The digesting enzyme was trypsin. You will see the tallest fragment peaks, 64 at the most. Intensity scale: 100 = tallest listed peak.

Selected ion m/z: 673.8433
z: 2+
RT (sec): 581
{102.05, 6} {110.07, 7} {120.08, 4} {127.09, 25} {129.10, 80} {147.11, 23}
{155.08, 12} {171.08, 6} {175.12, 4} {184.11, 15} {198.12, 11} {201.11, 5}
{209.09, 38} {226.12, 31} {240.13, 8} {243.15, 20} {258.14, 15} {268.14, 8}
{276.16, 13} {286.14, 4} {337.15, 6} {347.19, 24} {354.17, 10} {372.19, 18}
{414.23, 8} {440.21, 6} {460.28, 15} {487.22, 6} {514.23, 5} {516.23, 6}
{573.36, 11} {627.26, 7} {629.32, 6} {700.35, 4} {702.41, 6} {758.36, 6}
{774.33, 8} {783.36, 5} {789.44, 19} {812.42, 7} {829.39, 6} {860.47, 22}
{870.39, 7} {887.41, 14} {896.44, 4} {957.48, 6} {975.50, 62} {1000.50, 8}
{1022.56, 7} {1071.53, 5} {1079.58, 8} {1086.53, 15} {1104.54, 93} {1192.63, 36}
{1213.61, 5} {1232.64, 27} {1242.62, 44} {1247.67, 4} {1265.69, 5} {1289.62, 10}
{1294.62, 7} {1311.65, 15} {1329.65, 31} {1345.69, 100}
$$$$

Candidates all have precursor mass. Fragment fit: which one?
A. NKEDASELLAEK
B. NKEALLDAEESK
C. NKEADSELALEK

Select A (NKEDASELLAEK). Matched b and y ions: 18 for A, 6 for B and 14 for C.

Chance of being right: 0.99
Annotated peaks: {"147.11": "y1", "276.16": "y2", "347.19": "y3", "460.28": "y4", "573.36": "y5", "702.41": "y6", "789.44": "y7", "860.47": "y8", "975.50": "y9", "1104.54": "y10", "1232.64": "y11", "243.15": "b2", "372.19": "b3", "487.22": "b4", "774.33": "b7", "887.41": "b8", "1000.50": "b9", "1071.53": "b10", "129.10": "y1-H2O", "1086.53": "y10-H2O", "226.12": "b2-NH3", "102.05": "immonium E"}